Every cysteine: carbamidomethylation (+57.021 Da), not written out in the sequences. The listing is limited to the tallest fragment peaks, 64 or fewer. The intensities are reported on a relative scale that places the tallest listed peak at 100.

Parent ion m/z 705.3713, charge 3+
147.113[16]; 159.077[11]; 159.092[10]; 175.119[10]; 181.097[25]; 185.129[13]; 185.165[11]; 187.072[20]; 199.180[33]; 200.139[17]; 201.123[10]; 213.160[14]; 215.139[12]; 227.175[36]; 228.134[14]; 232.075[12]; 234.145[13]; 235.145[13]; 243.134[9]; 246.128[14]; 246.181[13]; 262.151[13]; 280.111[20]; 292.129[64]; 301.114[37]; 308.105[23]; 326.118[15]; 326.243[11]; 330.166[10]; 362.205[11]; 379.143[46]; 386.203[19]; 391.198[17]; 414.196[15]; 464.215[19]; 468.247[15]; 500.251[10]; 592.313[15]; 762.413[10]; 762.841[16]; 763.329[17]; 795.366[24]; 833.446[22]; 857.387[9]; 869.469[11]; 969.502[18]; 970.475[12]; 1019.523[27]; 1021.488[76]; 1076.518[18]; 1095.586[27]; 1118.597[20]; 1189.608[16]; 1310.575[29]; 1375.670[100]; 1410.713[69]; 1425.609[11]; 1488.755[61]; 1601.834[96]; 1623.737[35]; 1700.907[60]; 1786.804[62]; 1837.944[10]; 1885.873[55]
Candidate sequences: {"GENLVLLGEIDQDKEVQSK": "confident"}
Modified residues: none
Monoisotopic mass: 2113.0903 Da
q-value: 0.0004
From protein: U6 snRNA-associated Sm-like protein LSm1 (LSM1, A7RYM0)
Stretches of unproven order: G1-E2, G8-E9, D11-V16
Assigned peaks:
ion	m/z
y1	147.113
y2	234.145
y3	362.205
y9	1076.518
y10	1189.608
y12	1375.670
y13	1488.755
y14	1601.834
y15	1700.907
b2	187.072
b3	301.114
b4	414.196
a2	159.077
a4	386.203
int LVL	326.243

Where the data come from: Material from Nematostella vectensis was analysed. Digestion protease: trypsin. Spectra from Q Exactive. Charge deconvolution was applied to those fragments whose charge was readable.